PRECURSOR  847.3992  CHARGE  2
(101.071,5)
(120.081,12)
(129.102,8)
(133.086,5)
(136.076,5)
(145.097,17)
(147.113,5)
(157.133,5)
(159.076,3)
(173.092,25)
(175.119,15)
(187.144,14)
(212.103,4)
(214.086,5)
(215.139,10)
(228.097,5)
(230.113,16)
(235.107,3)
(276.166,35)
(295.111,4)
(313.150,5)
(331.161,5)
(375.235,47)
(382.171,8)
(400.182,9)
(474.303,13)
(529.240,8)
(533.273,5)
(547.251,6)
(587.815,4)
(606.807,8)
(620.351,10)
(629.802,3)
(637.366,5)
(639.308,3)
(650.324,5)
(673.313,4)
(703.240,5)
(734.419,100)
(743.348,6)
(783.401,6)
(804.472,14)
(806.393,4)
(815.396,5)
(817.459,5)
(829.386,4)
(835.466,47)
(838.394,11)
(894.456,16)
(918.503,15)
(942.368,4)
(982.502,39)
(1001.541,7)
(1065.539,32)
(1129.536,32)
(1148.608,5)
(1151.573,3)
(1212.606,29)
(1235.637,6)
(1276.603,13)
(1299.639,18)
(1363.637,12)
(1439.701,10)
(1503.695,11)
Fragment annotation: Imm-F 120.081, Imm-Y 136.076, a(2) 145.097, int(GT) 159.076, b(2) 173.092, y(1) 175.119, b(3)-H2O 212.103, b(3) 230.113, int(SF) 235.107, y(2) 276.166, int(FM[Oxidation]) 295.111, b(4)-H2O 313.150, b(4) 331.161, y(3) 375.235, b(5)-H2O 400.182, y(4) 474.303, b(6)-H2O 547.251, y(10)-H2O++ 629.802, y(5) 637.366, y(11)-H2O++ 673.313, y(6) 734.419, precursor-CH4SO++ 815.396, y(7)-H2O 817.459, y(7) 835.466, precursor-H2O++ 838.394, y(8)-CH4SO 918.503, b(9)-H2O 942.368, y(8) 982.502, y(9)-CH4SO 1065.539, y(9) 1129.536, y(10)-CH4SO 1212.606, y(10) 1276.603, y(11)-CH4SO 1299.639, y(11) 1363.637, y(13)-H2O 1503.695
Rank 1: TAGTSFM[Oxidation]M[Oxidation]TPYVVTR
Probability correct: 99%
Precursor mass error: -0.8 ppm
Intensity explained: 75%
Order taken from the database: T1-A2

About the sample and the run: The sample was prepared from Homo sapiens. Recorded for this sample: strain: U2OS; material: cell lysate pull-down (bound fraction); extract: nanotrap immunoprecipitation. Digestion was done with trypsin. Measurements were performed with Q Exactive HF as the instrument. Charge deconvolution was applied to those fragments whose charge was readable.